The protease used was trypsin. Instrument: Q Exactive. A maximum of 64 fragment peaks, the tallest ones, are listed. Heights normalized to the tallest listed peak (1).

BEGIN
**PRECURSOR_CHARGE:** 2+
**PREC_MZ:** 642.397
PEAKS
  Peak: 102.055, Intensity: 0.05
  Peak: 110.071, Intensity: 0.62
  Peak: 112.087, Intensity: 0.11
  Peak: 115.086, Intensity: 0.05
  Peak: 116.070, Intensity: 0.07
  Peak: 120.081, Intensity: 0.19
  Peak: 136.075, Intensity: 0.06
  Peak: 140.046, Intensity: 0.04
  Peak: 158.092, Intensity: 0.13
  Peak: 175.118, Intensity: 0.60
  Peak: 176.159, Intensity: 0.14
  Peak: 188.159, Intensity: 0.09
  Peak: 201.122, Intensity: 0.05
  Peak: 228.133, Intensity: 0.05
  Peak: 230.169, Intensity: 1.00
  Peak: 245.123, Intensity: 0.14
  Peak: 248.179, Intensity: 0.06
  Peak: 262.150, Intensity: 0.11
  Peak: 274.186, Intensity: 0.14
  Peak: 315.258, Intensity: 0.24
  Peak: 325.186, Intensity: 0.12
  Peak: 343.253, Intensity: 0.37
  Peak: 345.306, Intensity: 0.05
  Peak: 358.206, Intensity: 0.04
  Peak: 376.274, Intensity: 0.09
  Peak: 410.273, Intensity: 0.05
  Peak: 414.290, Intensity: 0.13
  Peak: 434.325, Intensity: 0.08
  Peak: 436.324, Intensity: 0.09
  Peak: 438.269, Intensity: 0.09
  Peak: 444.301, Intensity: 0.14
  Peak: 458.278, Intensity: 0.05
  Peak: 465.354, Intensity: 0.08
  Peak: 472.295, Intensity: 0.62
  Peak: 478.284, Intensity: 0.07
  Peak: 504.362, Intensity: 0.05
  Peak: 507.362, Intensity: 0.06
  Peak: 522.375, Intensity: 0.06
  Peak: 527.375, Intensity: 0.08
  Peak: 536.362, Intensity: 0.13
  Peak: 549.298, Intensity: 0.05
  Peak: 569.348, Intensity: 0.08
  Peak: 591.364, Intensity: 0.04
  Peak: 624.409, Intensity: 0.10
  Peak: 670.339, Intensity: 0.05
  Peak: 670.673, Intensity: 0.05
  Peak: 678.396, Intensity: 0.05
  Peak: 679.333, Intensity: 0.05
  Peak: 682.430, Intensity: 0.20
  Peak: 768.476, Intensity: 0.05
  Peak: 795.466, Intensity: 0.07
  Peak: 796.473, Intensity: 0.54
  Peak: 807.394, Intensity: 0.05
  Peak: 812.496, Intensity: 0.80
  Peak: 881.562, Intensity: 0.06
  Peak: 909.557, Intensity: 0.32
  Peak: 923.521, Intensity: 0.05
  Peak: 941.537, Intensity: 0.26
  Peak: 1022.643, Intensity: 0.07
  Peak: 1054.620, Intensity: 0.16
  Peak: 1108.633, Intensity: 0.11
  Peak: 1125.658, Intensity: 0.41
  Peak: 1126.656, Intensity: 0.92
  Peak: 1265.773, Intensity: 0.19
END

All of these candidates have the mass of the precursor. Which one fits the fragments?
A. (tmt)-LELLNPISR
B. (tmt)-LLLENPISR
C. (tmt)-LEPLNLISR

(tmt)-LEPLNLISR, candidate C. Matches (b and y ions) = 8 for A, 8 for B and 11 for C.

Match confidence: very strong, 99%
Ion assignments: 102.055: Imm-E, 112.087: Imm-R-NH3, 158.092: y1-NH3, 175.118: y1, 201.122: internal-IS, 228.133: internal-LN, 230.169: whole tag, 245.123: y2-NH3, 262.150: y2, 315.258: a1, 325.186: internal-PLN, 343.253: b1, 358.206: y3-NH3, 438.269: internal-PLNL, 444.301: a2, 472.295: b2, 569.348: b3, 682.430: b4, 768.476: a5, 795.466: y7-NH3, 796.473: b5, 812.496: y7, 881.562: a6, 909.557: b6, 923.521: y8-H2O, 941.537: y8, 1022.643: b7